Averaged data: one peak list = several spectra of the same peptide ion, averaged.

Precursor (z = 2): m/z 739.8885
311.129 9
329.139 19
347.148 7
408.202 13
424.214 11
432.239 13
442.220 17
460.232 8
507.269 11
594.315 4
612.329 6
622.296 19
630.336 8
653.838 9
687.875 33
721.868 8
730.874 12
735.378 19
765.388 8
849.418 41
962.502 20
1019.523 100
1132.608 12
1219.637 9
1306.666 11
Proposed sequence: TASSIGLNLDVSSSK
Posterior probability: 0.99
PTMs: none; Formula: C61H107N17O25; Theoretical neutral mass: 1477.7624 Da; Intensity explained: 83%; Cleavages seen: 10 of 14; Order not fixed by the main ion series: T1-A2, S12-K15
Fragment matches:
y10	1019.52
y8	849.42
y9	962.50
y7	735.38
b4-H2O	329.14
y6	622.30
b5-H2O	442.22
y4	408.20
a5	432.24
precursor-H2O++	730.87
y11	1132.61
y13	1306.67
y5	507.27
y13++	653.84
y12	1219.64
b5	460.23
b7	630.34
b4	347.15
b7-H2O	612.33

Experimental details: The analysed material came from Zea mays. Fragmentation method: CID.